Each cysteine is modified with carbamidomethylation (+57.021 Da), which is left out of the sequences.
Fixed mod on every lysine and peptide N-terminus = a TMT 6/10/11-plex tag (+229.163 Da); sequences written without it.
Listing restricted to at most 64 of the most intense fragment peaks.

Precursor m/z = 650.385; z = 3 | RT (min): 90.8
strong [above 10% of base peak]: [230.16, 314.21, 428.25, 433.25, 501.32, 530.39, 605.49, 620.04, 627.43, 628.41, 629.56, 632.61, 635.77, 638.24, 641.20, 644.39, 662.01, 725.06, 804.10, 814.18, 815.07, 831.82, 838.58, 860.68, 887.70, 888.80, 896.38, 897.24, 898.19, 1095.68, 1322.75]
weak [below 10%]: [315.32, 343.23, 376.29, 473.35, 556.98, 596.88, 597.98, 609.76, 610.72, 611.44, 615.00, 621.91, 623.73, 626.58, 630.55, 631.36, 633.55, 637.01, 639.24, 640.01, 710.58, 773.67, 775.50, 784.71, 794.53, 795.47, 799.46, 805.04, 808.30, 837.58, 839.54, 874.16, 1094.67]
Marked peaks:
314.21  y4++
343.23  b1
376.29  y1
428.25  b6++
433.25  y2
473.35  a3
501.32  b3
530.39  y3
556.98  b8++
605.49  b9++
627.43  y4
628.41  y4 iso1
644.39  parent-H2O+++
662.01  b10++
710.58  b11++
725.06  y11++
775.50  y12++
804.10  y13++
837.58  y6
838.58  b6-NH3
839.54  b6-NH3 iso1
1094.67  y8
1322.75  b10
Matches:
1. IGTPTRPCPLPPGK | 99%
Mods: only the fixed ones
Formula: C82[13C]8H151N21[15N]2O22S
Monoisotopic mass: 1948.1334 Da
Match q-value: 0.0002
From protein: Epidermal growth factor receptor substrate 15 (EPS15, P42566)
Protein's organism: Homo sapiens
Measured neutral mass: 1948.133 Da
Order not fixed by the main ion series: P4-R6, P7-C8

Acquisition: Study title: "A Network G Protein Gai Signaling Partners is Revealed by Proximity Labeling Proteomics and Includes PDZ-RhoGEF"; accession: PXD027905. Biological source: Homo sapiens. The sample was digested using trypsin. Fragmentation by CID; spectra measured on Orbitrap Fusion. Fragment m/z values are accurate only to about 0.5.